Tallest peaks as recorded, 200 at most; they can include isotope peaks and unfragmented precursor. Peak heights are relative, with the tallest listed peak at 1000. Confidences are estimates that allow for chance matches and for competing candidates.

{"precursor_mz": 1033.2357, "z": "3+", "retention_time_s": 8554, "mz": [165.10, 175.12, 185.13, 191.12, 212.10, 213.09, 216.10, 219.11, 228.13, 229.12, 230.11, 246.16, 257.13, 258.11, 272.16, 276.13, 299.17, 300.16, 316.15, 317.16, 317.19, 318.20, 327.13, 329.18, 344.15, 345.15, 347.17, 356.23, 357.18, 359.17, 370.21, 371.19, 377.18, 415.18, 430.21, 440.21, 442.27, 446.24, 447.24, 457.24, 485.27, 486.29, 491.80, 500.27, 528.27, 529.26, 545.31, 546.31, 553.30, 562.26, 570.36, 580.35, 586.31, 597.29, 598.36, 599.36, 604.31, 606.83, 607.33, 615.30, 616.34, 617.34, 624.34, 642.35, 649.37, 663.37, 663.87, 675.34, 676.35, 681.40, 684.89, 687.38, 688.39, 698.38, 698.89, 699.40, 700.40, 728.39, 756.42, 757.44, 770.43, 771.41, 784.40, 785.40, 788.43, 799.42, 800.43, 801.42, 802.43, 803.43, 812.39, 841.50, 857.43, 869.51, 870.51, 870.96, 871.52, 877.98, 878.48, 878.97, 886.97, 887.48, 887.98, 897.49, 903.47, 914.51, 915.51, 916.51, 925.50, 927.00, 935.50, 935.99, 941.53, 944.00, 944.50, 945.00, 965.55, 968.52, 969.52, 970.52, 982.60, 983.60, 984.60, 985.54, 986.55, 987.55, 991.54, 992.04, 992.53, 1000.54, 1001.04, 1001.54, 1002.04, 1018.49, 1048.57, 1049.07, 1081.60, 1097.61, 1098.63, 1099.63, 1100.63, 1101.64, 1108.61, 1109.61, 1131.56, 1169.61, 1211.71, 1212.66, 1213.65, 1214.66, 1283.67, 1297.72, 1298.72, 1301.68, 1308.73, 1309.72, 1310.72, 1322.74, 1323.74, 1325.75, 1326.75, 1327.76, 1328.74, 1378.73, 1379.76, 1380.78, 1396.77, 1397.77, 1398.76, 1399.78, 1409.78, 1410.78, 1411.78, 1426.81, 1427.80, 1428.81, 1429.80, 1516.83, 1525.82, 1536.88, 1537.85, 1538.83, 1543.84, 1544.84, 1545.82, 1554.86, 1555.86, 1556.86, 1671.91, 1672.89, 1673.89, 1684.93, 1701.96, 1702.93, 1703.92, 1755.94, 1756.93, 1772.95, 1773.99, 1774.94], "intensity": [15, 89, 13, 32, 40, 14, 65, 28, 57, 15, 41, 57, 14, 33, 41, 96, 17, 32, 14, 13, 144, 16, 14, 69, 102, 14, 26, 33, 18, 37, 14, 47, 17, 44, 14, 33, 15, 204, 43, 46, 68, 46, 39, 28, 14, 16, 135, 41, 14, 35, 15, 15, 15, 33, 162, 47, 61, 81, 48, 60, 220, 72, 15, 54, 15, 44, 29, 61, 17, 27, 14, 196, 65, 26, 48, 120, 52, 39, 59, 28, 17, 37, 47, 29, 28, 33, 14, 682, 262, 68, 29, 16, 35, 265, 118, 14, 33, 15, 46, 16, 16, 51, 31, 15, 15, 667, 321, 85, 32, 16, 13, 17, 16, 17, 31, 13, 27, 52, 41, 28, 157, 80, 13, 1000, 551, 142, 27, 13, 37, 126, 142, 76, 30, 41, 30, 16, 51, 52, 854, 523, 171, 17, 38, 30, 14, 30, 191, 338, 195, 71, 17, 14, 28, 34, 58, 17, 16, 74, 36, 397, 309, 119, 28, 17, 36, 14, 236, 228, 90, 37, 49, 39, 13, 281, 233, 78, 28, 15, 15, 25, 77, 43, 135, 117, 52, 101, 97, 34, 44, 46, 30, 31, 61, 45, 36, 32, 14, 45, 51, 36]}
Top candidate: KVQEITGLIDDIAFQTNLLALNAAVEAAR - 0.99
PTMs: none; Calculated monoisotopic mass: 3096.6819 Da; Precursor error: +1.1 ppm; Explained intensity: 84%; Backbone bonds with an ion: 26 of 28; From protein: Chemotaxis protein (B9G79_06200, A0A1Z3N6W1); Order not fixed by the main ion series: K1-Q3
Ion assignments:
175.12  y1
185.13  int(IA)
191.12  int(AF-CO)
212.10  int(QT-H2O)
216.10  int(TN)
219.11  int(AF)
228.13  int(VQ)
229.12  int(ID)
230.11  int(QT)
246.16  y2
257.13  int(NAA)
258.11  int(QE)
272.16  int(ITG)
276.13  int(FQ)
299.17  int(ALN)
300.16  y6-NH3^2+
317.19  y3
318.20  y3 isotope
329.18  int(TNL)
344.15  int(IDD)
345.15  int(IDD) isotope
347.17  int(AFQ)
356.23  b3
357.18  int(VQE)
359.17  int(FQT-H2O)
370.21  b7-NH3^2+
371.19  int(QEI)
377.18  int(FQT)
415.18  int(DDIA)
442.27  int(TNLL)
446.24  y4
447.24  y4 isotope
457.24  int(QTNL)
485.27  b4
491.80  b9^2+
545.31  y5
546.31  y5 isotope
570.36  a5
580.35  b5-H2O
598.36  b5
599.36  b5 isotope
606.83  b11^2+
607.33  b11^2+ isotope
616.34  y6
617.34  y6 isotope
663.37  b12^2+
663.87  b12^2+ isotope
681.40  b6-H2O
687.38  y7
688.39  y7 isotope
698.89  b13^2+
699.40  b6
700.40  b6 isotope
756.42  b7
784.40  y8-NH3
801.42  y8
802.43  y8 isotope
803.43  y8 2nd isotope
869.51  b8
870.51  b8 isotope
871.52  b8 2nd isotope
877.98  b16-H2O^2+
878.48  b16-NH3^2+
886.97  b16^2+
897.49  y9-NH3
914.51  y9
915.51  y9 isotope
916.51  y9 2nd isotope
935.50  b17-NH3^2+
935.99  b17-NH3^2+ isotope
944.00  b17^2+
944.50  b17^2+ isotope
945.00  b17^2+ 2nd isotope
968.52  y10-NH3
969.52  y10-NH3 isotope
970.52  y10-NH3 2nd isotope
982.60  b9
983.60  b9 isotope
984.60  b9 2nd isotope
985.54  y10
986.55  y10 isotope
987.55  y10 2nd isotope
991.54  b18-H2O^2+
992.04  b18-H2O^2+ isotope
992.53  y19-NH3^2+
1000.54  b18^2+
1001.04  b18^2+ isotope
1001.54  b18^2+ 2nd isotope
1002.04  b18^2+ 3rd isotope
1048.57  b19-NH3^2+
1049.07  b19-NH3^2+ isotope
1081.60  y11-NH3
1097.61  b10
1098.63  y11
1099.63  y11 isotope
1100.63  y11 2nd isotope
1101.64  y11 3rd isotope
1211.71  y12
1212.66  b11
1325.75  b12
1326.75  b12 isotope
1327.76  b12 2nd isotope
1396.77  b13
1397.77  b13 isotope
1409.78  y14-NH3
1410.78  y14-NH3 isotope
1411.78  y14-NH3 2nd isotope
1426.81  y14
1427.80  y14 isotope
1428.81  y14 2nd isotope
1429.80  y14 3rd isotope
1525.82  b14-H2O
1537.85  y15-NH3
1543.84  b14
1544.84  b14 isotope
1554.86  y15
1555.86  y15 isotope
1556.86  y15 2nd isotope
1671.91  b15
1772.95  b16

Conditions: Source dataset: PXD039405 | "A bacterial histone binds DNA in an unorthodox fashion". enzyme=trypsin. Fragmentation technique: HCD.